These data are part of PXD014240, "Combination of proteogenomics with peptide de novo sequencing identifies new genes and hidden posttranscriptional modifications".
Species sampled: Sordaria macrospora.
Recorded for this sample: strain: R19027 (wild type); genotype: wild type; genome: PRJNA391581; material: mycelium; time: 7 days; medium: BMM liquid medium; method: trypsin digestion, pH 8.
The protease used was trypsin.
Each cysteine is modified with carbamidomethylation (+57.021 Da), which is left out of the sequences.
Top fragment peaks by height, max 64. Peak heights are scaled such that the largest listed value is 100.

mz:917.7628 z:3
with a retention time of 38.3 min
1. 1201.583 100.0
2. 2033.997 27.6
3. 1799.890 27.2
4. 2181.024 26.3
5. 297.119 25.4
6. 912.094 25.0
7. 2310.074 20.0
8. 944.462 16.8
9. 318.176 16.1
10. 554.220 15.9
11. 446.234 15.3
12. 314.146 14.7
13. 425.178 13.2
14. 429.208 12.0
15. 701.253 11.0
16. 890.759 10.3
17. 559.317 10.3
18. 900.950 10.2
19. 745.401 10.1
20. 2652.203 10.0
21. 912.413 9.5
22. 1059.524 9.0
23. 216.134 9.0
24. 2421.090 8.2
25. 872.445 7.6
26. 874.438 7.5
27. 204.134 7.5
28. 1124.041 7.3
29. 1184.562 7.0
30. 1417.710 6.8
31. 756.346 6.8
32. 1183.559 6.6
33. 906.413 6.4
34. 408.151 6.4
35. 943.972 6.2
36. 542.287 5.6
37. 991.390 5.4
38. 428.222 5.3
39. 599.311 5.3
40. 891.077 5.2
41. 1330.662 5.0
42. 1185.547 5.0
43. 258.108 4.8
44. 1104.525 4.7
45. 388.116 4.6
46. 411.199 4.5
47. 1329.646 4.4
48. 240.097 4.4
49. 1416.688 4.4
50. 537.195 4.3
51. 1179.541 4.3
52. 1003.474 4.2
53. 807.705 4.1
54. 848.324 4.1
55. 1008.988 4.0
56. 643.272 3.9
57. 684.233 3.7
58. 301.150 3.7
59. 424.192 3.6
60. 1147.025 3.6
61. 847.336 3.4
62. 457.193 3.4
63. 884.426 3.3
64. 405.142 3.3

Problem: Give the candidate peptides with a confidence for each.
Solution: QGQQEM(+15.99)FSGPTQSKPTEEWIQNGK [very strong, 99%]

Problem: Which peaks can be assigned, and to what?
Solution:
mz,ion
1201.583,y10
2033.997,y18
1799.890,y16
2181.024,y19
297.119,b3-NH3
912.094,p-NH3+++
2310.074,y20
318.176,y3
554.220,b5-NH3
446.234,y4
314.146,b3
425.178,b4-NH3
429.208,y4-NH3
701.253,b6-NH3
559.317,y5
745.401,y6
216.134,internal SK
2421.090,y21-NH3
874.438,y7
204.134,y2
1184.562,y10-NH3
1183.559,y10-H2O
943.972,y17++
542.287,y5-NH3
991.390,b9-H2O
428.222,y4-H2O
258.108,internal QE
1104.525,y9
240.097,internal QE-H2O
1416.688,y12
1003.474,y8
848.324,b7-NH3
1008.988,y18-NH3++
643.272,internal PTEEW
301.150,y3-NH3
424.192,b4-H2O
1147.025,y20-NH3++
847.336,b7-H2O
457.193,internal PTEE
405.142,internal QEM(+15.99)